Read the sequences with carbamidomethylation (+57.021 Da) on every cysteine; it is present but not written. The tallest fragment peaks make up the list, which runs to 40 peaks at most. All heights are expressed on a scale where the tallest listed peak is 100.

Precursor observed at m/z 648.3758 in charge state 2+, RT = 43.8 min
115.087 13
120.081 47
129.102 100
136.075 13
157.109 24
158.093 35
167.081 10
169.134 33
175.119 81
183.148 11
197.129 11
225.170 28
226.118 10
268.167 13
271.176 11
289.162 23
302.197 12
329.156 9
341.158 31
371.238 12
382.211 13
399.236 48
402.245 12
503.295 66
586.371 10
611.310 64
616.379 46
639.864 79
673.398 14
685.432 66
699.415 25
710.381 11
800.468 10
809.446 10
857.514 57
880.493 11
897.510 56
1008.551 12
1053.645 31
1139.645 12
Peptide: RLEPDVVAQLR, 99%
Mods: none
Monoisotopic mass: 1294.7357 Da
Explained intensity: 48%
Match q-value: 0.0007
Species: Phaeodactylum tricornutum
Measured neutral mass: 1294.737 Da
Order not shown by the fragments: L2-E3
What each peak is: 175.12 is y1, 639.86 is precursor-NH3++, 685.43 is y6, 611.31 is b5, 897.51 is y8, 399.24 is b3, 158.09 is y1-NH3, 157.11 is y1-H2O, 382.21 is b3-NH3, 1008.55 is b9, 371.24 is a3, 1139.65 is y10, 880.49 is b8, 710.38 is b6, 271.18 is y2-NH3, 800.47 is y7, 586.37 is y5, 809.45 is b7

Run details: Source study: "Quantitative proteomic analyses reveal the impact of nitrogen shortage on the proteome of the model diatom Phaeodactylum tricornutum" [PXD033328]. The sample was sourced from Phaeodactylum tricornutum. The sample: strain: Pt1 CCMP2561; material: cells; time: 7 days. Digest: trypsin. For these measurements the instrument was Q Exactive HF and fragmentation was done by HCD.